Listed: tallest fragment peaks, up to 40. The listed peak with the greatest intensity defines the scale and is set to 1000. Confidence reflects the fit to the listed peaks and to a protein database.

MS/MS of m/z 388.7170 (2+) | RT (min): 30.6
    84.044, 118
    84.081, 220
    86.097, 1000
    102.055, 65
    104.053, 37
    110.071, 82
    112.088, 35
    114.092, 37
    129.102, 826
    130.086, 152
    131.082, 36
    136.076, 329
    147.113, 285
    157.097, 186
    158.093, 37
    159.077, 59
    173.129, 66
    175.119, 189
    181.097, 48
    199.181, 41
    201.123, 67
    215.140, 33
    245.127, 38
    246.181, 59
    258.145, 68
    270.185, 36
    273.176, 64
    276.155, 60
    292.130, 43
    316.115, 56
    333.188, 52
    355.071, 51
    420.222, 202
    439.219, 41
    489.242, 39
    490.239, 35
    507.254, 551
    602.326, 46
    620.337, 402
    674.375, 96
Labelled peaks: 86.10 (L/I immonium); 112.09 (R-NH3 immonium); 129.10 (a2+); 131.08 (internal SA-CO); 157.10 (b2+); 158.09 (y1-NH3+); 159.08 (internal SA); 173.13 (internal LS-CO); 175.12 (y1+); 201.12 (internal LS); 245.13 (y2-NH3+); 270.19 (b3+); 333.19 (y3+); 420.22 (y4+); 489.24 (y5-H2O+); 507.25 (y5+); 620.34 (y6+)
Likeliest peptide: GVLSSASR - 99%
Calculated monoisotopic mass: 775.4188 Da; Precursor error: +0.8 ppm; Share of listed intensity explained: 65%; Backbone bonds with an ion: 5 of 7; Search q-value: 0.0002; Precursor neutral mass: 775.419 Da

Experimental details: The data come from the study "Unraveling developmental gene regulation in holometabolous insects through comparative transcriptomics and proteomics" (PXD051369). Species: Bombyx mori. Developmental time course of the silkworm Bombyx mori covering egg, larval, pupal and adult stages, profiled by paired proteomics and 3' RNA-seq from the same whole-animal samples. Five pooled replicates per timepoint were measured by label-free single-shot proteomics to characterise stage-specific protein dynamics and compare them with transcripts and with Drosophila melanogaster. The sample: material: whole animal; time: egg, freshly laid (white); stage: egg. Protease for the digest: trypsin. Peptides were fragmented with HCD and the spectra were recorded on Orbitrap Exploris 480.